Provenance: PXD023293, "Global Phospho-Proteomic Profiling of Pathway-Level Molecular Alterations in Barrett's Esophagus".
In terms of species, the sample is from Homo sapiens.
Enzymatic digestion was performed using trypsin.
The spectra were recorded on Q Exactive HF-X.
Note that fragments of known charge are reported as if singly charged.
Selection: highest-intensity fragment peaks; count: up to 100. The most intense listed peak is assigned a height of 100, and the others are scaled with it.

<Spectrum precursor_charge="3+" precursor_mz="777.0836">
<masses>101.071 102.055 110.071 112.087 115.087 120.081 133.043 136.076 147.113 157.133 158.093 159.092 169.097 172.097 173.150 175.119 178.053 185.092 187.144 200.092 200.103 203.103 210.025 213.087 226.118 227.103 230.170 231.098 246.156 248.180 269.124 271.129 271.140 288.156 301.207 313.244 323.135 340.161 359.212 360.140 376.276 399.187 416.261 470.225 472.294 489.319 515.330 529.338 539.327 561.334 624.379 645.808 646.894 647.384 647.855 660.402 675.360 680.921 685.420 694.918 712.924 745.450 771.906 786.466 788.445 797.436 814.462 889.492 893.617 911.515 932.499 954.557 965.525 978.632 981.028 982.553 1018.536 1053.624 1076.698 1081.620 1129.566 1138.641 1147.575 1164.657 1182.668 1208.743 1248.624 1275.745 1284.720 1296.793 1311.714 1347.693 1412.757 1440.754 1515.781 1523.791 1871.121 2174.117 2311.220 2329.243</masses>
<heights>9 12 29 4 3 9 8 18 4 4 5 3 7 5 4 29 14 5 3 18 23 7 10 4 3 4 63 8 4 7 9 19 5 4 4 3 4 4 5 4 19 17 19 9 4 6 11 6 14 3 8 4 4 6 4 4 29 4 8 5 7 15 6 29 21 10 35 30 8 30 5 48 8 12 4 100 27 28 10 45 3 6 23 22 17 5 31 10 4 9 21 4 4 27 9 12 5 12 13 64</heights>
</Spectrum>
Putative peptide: (tmt)-IRGEEPAVTEETLC(cam)VGLAR (almost certain, 99%)
Modifications: a TMT 6/10/11-plex tag on the N-terminus and carbamidomethylation on C14
Molecular formula: C96[13C]4H170N27[15N]O33S
Calculated monoisotopic mass: 2328.2310 Da
Precursor mass error: -0.9 ppm
Explained intensity: 64%
Bonds covered: 14 of 18
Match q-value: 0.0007
From protein: Diphthine methyl ester synthase (DPH5, Q9H2P9)
Position in protein: 206-224
Organism: Homo sapiens
Peak labels:
102.055 → immonium E
112.087 → immonium R-NH3
133.043 → immonium C(cam)
158.093 → y1-NH3
169.097 → int. PA
175.119 → y1
203.103 → int. TE-CO
213.087 → int. TE-H2O
227.103 → int. EP
230.170 → whole tag
231.098 → int. TE
246.156 → y2
360.140 → int. TEE
416.261 → y4
515.330 → y5
675.360 → y6
685.420 → b4
786.466 → a5
788.445 → y7
797.436 → b5-NH3
814.462 → b5
889.492 → y8
911.515 → b6
954.557 → a7
965.525 → b7-NH3
982.553 → b7
1018.536 → y9
1053.624 → a8
1081.620 → b8
1129.566 → y10-H2O
1147.575 → y10
1164.657 → b9-H2O
1182.668 → b9
1248.624 → y11
1311.714 → b10
1347.693 → y12
1412.757 → a11
1440.754 → b11
1515.781 → y14
1523.791 → b12-H2O
2329.243 → p